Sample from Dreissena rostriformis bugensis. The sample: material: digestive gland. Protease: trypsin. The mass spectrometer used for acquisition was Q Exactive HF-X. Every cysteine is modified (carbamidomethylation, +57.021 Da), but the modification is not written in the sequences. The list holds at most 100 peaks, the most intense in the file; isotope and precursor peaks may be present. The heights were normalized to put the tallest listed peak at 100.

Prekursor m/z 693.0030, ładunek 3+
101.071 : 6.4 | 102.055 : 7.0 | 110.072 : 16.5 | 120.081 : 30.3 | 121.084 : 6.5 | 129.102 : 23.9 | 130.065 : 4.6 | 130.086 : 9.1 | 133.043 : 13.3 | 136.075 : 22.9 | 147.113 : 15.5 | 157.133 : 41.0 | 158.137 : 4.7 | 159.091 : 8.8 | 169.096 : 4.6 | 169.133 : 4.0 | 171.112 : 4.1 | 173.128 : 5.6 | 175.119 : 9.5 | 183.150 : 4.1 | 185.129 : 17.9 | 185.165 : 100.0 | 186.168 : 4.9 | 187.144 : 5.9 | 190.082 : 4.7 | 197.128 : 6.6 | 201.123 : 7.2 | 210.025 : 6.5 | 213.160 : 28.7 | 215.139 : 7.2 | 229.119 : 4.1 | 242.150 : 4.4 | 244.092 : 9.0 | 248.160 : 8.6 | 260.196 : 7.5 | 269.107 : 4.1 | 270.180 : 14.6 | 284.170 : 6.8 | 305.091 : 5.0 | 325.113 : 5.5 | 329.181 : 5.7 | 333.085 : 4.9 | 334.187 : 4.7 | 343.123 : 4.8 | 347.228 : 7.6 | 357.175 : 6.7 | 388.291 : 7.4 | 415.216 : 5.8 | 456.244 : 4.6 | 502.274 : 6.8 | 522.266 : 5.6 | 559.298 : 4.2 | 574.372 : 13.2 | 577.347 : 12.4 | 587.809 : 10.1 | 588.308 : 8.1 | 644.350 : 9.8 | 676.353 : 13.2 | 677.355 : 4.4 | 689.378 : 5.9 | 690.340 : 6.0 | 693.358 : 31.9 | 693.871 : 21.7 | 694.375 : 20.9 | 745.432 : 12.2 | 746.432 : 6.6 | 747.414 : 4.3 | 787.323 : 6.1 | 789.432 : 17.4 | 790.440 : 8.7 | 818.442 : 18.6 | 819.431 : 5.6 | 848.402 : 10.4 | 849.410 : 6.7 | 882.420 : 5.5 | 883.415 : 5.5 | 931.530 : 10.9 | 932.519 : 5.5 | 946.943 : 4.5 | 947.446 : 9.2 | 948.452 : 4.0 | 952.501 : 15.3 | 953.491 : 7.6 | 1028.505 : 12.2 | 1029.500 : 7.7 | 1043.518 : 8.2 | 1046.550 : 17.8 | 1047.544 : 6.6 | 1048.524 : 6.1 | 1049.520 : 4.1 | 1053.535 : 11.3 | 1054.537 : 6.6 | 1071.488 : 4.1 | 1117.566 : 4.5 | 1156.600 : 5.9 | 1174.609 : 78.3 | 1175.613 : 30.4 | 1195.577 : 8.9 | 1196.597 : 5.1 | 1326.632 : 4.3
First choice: AIEGGVSHMFTVSAFQMHK, probability 0.99
Elemental formula: C92H141N25O26S2 | Monoisotopic mass: 2075.9921 Da | Error: -2.4 ppm | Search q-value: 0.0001 | Protein: Glucosamine-6-phosphate isomerase (DPMN_115620, A0A9D4QTI7)
Peak identities:
m/z 157.133: a2
m/z 120.081: immonium F
m/z 129.102: y1-H2O
m/z 185.129: b2
m/z 110.072: immonium H
m/z 147.113: y1
m/z 848.402: y7
m/z 947.446: y17++ isotope
m/z 130.086: y1-NH3
m/z 1195.577: y10
m/z 102.055: immonium E
m/z 284.170: y2
m/z 849.410: y7 isotope
m/z 121.084: immonium F isotope
m/z 101.071: immonium Q
m/z 1048.524: y9
m/z 690.340: y5
m/z 415.216: y3
m/z 882.420: b9
m/z 158.137: a2 isotope
m/z 946.943: y17++
m/z 1326.632: y11
m/z 1049.520: y9 isotope
Looks chimeric with: VIGADIEDWKLK/2 at m/z 693.89, with b2 213.160, y2 260.196, b3 270.180, y3 388.291, b5 456.244, y4 574.372, y6 818.442, y7 931.530, y8 1046.550, y10 1174.609